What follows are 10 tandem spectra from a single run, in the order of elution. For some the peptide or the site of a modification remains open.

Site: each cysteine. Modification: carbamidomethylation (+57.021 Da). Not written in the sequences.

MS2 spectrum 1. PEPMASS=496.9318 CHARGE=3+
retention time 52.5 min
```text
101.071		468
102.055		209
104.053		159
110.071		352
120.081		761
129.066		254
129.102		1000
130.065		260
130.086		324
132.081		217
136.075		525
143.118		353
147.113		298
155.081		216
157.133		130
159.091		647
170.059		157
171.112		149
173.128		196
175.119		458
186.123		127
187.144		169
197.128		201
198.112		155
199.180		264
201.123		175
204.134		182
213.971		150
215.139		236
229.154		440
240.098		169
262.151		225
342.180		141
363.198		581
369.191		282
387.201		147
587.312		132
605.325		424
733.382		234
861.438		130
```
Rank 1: WSLLQQQK(glut)TSR, fairly confident, 90%
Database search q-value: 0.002 | Observed mass: 1487.774 Da
Assigned peaks: 159.091 (imm(W)); 363.198 (y3); 101.071 (imm(Q)); 175.119 (y1); 605.325 (y4); 369.191 (b3-H2O); 733.382 (y5); 262.151 (y2); 387.201 (b3); 587.312 (y4-H2O); 861.438 (y6)

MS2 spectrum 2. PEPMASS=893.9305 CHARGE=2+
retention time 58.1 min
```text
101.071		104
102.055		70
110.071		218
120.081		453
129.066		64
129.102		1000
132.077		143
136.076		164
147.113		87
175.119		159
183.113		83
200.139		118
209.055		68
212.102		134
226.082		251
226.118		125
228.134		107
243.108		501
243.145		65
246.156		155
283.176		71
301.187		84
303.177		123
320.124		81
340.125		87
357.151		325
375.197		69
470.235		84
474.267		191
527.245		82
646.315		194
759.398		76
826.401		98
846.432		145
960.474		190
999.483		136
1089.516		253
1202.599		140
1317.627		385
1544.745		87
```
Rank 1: NQNIN(deam)LENSLGDVEAR, confident, 99%
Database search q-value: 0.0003 | Observed mass: 1785.846 Da
Assigned peaks: 243.108 (b2); 1317.627 (y12); 357.151 (b3); 1089.516 (y10); 226.082 (b2-NH3); 646.315 (y6); 474.267 (y4); 960.474 (y9); 175.119 (y1); 246.156 (y2); 846.432 (y8); 1202.599 (y11); 200.139 (internal NI-CO); 228.134 (internal NI); 101.071 (imm(Q)); 1544.745 (y14); 340.125 (b3-NH3); 470.235 (b4); 759.398 (y7); 102.055 (imm(E)); 375.197 (y3)

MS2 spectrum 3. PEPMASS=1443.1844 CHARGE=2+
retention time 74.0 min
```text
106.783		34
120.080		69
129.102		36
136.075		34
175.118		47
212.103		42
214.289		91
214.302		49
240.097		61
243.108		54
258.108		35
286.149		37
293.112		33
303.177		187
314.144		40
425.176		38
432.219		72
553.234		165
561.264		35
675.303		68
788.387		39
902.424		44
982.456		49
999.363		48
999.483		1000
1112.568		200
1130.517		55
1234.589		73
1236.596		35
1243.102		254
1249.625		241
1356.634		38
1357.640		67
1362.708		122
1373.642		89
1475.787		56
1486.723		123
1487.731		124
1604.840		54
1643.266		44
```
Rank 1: FNKEQQNAFYEILNM(ox)PNLNEEQR, fairly confident, 90%
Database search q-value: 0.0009 | Observed mass: 2884.354 Da
Assigned peaks: 999.483 (y8); 303.177 (y2); 1487.731 (y12 M+1); 1486.723 (y12); 1373.642 (y11); 432.219 (y3); 120.080 (imm(F)); 675.303 (y5); 240.097 (internal EQ-H2O); 243.108 (internal QN); 982.456 (y8-NH3); 175.118 (y1); 902.424 (y7); 212.103 (internal PN); 314.144 (internal QNA); 788.387 (y6); 286.149 (y2-NH3); 258.108 (internal EQ); 561.264 (y4); 136.075 (imm(Y)); 293.112 (internal YE)

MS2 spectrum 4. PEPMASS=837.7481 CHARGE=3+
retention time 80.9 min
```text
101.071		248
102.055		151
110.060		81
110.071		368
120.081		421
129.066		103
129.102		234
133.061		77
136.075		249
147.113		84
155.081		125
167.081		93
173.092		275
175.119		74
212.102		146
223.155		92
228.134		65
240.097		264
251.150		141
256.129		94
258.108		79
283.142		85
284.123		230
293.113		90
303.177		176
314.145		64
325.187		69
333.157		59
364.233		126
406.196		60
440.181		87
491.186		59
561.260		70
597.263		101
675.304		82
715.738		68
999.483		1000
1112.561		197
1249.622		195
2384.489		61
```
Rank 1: no peptide assigned
Observed mass: 2510.222 Da

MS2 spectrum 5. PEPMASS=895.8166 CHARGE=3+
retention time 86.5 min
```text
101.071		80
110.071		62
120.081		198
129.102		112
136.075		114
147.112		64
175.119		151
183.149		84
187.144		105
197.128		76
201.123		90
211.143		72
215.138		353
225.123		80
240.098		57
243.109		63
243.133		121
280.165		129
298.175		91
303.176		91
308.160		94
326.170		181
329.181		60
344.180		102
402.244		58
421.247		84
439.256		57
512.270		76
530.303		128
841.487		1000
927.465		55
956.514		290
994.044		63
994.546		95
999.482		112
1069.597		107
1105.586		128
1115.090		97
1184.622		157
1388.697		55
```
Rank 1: unassigned
Observed mass: 2684.428 Da

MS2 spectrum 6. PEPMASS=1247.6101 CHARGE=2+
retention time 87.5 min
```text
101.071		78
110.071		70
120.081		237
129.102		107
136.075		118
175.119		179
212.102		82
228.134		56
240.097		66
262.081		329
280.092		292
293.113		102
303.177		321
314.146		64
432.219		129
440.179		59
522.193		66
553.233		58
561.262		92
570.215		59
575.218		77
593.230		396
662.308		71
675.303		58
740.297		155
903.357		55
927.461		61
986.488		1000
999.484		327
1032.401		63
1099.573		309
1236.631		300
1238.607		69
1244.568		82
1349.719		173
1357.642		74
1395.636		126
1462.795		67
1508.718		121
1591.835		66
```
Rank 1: EQQNAFYEILHLPNLTEEQR + a sodium ion in place of a proton (+21.982 Da) (site open), fairly confident, 90%
Observed mass: 2493.206 Da
Assigned peaks: 986.488 (y8); 593.230 (b5); 262.081 (b2-H2O); 303.177 (y2); 1099.573 (y9); 1236.631 (y10); 280.092 (b2); 120.081 (imm(F)); 175.119 (y1); 1349.719 (y11); 740.297 (b6); 432.219 (y3); 1395.636 (b11); 1508.718 (b12); 136.075 (imm(Y)); 293.113 (internal YE); 561.262 (y4); 212.102 (internal PN); 101.071 (imm(Q)); 575.218 (b5-H2O); 662.308 (y5); 110.071 (imm(H)); 1238.607 (p-H2O 2+); 1462.795 (y12); 522.193 (b4); 1591.835 (y13); 314.146 (internal QNA); 1032.401 (b8); 440.179 (internal FYE); 228.134 (internal NL); 903.357 (b7)

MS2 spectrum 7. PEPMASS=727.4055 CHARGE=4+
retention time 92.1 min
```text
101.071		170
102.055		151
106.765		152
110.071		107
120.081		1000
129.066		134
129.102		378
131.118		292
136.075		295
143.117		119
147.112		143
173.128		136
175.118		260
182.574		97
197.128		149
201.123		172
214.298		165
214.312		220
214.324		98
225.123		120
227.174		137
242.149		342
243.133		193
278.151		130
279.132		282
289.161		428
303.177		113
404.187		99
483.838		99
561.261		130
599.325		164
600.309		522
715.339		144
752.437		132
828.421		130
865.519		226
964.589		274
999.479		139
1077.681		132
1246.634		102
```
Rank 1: GVLRPGTALVLLEAQAATGFIIDPVN(deam)NR, fairly confident, 85%
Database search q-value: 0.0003 | Observed mass: 2905.593 Da
Assigned peaks: 120.081 (imm(F)); 600.309 (y5); 289.161 (y2); 129.102 (a2); 964.589 (b10); 175.118 (y1); 865.519 (b9); 243.133 (internal LE); 101.071 (imm(Q)); 102.055 (imm(E)); 197.128 (internal PV); 715.339 (y6); 227.174 (internal LL); 1077.681 (b11); 752.437 (b8); 828.421 (y7); 225.123 (internal LE-H2O); 1246.634 (y11); 404.187 (y3)

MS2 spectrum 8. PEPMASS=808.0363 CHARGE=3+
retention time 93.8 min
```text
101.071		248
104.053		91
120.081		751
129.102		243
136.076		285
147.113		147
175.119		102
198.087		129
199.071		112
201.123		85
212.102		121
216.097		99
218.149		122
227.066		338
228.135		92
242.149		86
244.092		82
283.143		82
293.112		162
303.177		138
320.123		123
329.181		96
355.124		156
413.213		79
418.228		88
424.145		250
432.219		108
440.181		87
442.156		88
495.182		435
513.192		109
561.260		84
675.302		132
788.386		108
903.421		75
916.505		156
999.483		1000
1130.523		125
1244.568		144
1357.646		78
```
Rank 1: DQQ(-nh3)SAFYEILNMPNLNEEQR, tentative, 60%; else DQ(-nh3)QSAFYEILNMPNLNEEQR, doubtful, 10%
The doubt is over which residue is modified.
Observed mass: 2421.087 Da
Assigned peaks (best match): 999.483 (y8); 120.081 (imm(F)); 495.182 (b5-H2O); 227.066 (b2-NH3); 136.076 (imm(Y)); 424.145 (b4-H2O); 101.071 (imm(Q)); 293.112 (internal YE); 355.124 (b3); 1244.568 (y10); 303.177 (y2); 675.302 (y5); 1130.523 (y9); 212.102 (internal PN); 199.071 (internal Q(-nh3)S); 513.192 (b5); 788.386 (y6); 432.219 (y3); 175.119 (y1); 216.097 (a2); 228.135 (internal LN); 104.053 (imm(M)); 442.156 (b4); 440.181 (internal FYE); 561.260 (y4); 244.092 (b2); 1357.646 (y11)

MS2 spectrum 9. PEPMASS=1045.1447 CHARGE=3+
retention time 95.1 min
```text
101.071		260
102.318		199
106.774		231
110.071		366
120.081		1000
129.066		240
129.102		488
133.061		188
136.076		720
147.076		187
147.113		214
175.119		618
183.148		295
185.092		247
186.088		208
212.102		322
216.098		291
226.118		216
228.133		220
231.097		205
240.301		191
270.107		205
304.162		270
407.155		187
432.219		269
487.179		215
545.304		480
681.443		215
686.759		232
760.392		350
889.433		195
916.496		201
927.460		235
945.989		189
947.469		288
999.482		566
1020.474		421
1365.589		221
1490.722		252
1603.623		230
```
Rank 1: GDGQEPAFSFLATLASSSSEEMESQLQER with an M+2 precursor, fairly confident, 90%
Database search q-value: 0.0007 | Observed mass: 3132.412 Da (M+2 peak)
Assigned peaks: 120.081 (imm(F)); 175.119 (y1); 545.304 (y4); 1020.474 (y8); 760.392 (y6); 304.162 (y2); 432.219 (y3); 101.071 (imm(Q)); 1365.589 (y11); 487.179 (b5); 889.433 (y7)

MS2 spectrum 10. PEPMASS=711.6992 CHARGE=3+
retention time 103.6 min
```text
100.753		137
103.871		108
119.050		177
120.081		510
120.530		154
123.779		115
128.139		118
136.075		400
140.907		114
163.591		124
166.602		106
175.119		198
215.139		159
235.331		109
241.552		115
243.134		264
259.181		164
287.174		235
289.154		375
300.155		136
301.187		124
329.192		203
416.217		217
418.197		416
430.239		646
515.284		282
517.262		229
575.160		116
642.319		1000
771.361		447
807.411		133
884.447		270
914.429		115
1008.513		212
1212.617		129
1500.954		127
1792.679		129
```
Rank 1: (fo)-FLEVQYLTGGLIEPDTPGR, fairly confident, 85%
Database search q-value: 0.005 | Observed mass: 2132.076 Da
Assigned peaks: 642.319 (y6); 430.239 (y4); 120.081 (imm(F)); 771.361 (y7); 418.197 (b3); 136.075 (imm(Y)); 289.154 (b2); 884.447 (y8); 243.134 (internal LE); 517.262 (b4); 329.192 (y3); 175.119 (y1); 215.139 (internal LT); 1212.617 (y12)

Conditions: The sample was prepared from Mus musculus. Sample conditions: strain: Fh1-/- clone 1 cell line; material: cells; genotype: Fh1 knockout; time: 48 hours culture; extract: RIME immunoprecipitation, on-bead tryptic digest. The protease here was trypsin. Acquisition: HCD on Q Exactive HF.